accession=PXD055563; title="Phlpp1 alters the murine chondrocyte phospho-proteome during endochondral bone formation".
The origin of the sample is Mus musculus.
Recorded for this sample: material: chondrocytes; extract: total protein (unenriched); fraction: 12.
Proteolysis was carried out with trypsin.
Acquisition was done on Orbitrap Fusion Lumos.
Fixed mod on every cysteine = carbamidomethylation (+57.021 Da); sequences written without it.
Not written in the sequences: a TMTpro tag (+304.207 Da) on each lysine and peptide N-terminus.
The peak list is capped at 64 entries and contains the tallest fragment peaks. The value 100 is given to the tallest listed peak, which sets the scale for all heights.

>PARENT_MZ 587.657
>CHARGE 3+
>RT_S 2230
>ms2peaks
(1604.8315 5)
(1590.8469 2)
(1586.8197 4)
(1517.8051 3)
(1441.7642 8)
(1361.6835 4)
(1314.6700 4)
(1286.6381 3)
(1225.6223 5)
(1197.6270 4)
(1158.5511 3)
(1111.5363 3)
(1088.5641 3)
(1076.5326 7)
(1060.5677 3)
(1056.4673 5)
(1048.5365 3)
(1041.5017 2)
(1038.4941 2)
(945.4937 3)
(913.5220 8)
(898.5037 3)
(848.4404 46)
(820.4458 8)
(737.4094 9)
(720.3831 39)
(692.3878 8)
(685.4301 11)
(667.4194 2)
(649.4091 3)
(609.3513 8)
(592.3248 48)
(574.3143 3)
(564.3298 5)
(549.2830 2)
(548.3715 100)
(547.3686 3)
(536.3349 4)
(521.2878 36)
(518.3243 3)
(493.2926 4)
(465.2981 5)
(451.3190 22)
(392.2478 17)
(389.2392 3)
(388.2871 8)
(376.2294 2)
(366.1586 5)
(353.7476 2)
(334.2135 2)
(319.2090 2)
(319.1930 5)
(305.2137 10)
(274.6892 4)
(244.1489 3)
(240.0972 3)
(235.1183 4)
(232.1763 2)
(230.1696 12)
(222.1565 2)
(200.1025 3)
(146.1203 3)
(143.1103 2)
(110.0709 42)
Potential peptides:
1. SEAQQPMHPK (prob. 99%)
Modifications: only the fixed ones
Molecular formula: C64[13C]14H127N17[15N]4O22S
Monoisotopic mass: 1759.9536 Da
Matched intensity: 74%
Bond coverage: 9 of 9
Protein: LIM domain and actin-binding protein 1 (Lima1, Q9ERG0)
Position in protein: 348-357
Species: Mus musculus
Precursor neutral mass: 1759.949 Da
Ions assigned:
imm(H)	110.0709
int(AQ)	200.1025
int(HP)	235.1183
y2 2+	274.6892
tag ion	305.2137
int(PMH)	366.1586
b1	392.2478
y1	451.3190
a2	493.2926
b2	521.2878
y2	548.3715
a3	564.3298
b3-H2O	574.3143
b3	592.3248
y3-H2O	667.4194
y3	685.4301
a4	692.3878
b4	720.3831
a5	820.4458
b5	848.4404
y5	913.5220
b6	945.4937
a7	1048.5365
b7	1076.5326